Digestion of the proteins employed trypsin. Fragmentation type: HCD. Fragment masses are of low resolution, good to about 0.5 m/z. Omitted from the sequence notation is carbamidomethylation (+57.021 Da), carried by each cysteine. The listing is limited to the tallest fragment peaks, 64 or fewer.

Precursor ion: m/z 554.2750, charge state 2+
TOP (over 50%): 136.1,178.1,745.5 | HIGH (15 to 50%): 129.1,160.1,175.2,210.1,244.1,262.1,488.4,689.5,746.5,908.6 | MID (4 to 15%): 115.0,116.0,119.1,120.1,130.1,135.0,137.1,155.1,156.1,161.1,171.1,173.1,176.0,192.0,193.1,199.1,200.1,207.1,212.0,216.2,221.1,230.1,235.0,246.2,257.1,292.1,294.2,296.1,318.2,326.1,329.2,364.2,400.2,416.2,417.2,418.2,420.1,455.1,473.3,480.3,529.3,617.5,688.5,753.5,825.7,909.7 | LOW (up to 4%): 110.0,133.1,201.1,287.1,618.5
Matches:
* AGAYGAEALER, firm, 99%
Mods: none
Backbone bonds with an ion: 7 of 10
Cleavage: one end was not made by the enzyme
Residues whose order the peaks leave open: A1-G2, A8-E10
What each peak is:
- b2, 129.1
- Imm-Y, 136.1
- y1, 175.2
- b3, 200.1
- y3-NH3, 400.2
- y8++, 455.1
- b6-H2O, 473.3
- y4, 488.4
- y5, 617.5
- y5 M+1, 618.5
- y6, 688.5
- y7, 745.5
- y7 M+1, 746.5
- y8, 908.6
- y8 M+1, 909.7